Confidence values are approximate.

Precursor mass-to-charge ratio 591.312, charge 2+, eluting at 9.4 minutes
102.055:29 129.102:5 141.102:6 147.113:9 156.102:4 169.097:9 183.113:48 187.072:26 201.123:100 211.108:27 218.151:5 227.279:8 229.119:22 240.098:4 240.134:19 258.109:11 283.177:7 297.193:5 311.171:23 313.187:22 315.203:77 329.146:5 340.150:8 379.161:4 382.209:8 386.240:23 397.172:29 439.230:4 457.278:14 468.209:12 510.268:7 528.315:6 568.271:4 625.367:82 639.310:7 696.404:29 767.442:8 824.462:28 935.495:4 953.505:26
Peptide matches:
1. EVEGAAPAAAPAK | 99%
Calculated monoisotopic mass: 1180.6088 Da
Matched intensity: 87%
Bonds covered: 11 of 12
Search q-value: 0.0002
Precursor neutral mass: 1180.609 Da
Cleavage: one end was not made by the enzyme
Residues whose order the peaks leave open: E1-V2
Peak annotations: 102.055 (a1); 129.102 (y1-H2O); 141.102 (int. AP-CO); 147.113 (y1); 169.097 (int. AP); 187.072 (int. EG); 201.123 (a2); 211.108 (b2-H2O); 218.151 (y2); 229.119 (b2); 240.098 (int. EGA-H2O); 240.134 (int. AAP); 258.109 (int. EGA); 297.193 (y3-H2O); 311.171 (int. AAPA); 313.187 (y7++); 315.203 (y3); 329.146 (int. EGAA); 340.150 (b3-H2O); 386.240 (y4); 397.172 (b4-H2O); 457.278 (y5); 468.209 (b5-H2O); 528.315 (y6); 625.367 (y7); 696.404 (y8); 767.442 (y9); 824.462 (y10); 935.495 (y11-H2O); 953.505 (y11)

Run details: Digestion protease: trypsin. Ions fragmented via HCD.